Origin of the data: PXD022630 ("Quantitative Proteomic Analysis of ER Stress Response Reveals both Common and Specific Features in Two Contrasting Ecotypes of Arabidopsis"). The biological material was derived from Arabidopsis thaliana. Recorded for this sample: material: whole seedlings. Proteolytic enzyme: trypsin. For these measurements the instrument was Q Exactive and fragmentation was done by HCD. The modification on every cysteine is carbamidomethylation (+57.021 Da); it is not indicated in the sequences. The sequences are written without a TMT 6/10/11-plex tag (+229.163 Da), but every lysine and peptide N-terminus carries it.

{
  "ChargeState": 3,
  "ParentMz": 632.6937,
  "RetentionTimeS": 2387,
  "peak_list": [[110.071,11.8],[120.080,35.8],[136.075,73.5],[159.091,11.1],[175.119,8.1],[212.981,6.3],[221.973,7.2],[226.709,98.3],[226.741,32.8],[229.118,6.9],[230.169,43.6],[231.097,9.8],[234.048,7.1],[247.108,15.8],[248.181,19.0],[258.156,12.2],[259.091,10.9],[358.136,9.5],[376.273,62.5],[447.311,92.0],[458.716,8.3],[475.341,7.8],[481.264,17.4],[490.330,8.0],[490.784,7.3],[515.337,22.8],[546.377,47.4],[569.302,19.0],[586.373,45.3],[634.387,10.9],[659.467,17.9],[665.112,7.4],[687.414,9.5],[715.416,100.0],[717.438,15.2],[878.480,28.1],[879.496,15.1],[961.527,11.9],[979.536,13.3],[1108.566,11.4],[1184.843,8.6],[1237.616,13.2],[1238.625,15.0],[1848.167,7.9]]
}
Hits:
- ATLAEYTEELVAK - near certain
Mods: only the fixed ones
Monoisotopic mass: 1895.0657 Da
Precursor mass error: -3.4 ppm
Explained intensity: 59%
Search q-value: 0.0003
Residues the ladder does not order: A1-L3, T7-E8
Annotated peaks:
715.416	b5
447.311	y2
136.075	imm(Y)
376.273	y1
546.377	y3
586.373	b4
230.169	tag ion
878.480	b6
515.337	b3
659.467	y4
879.496	b6 iso1
1238.625	b9 iso1
1237.616	b9
1108.566	b8
259.091	int EE
231.097	int TE
687.414	a5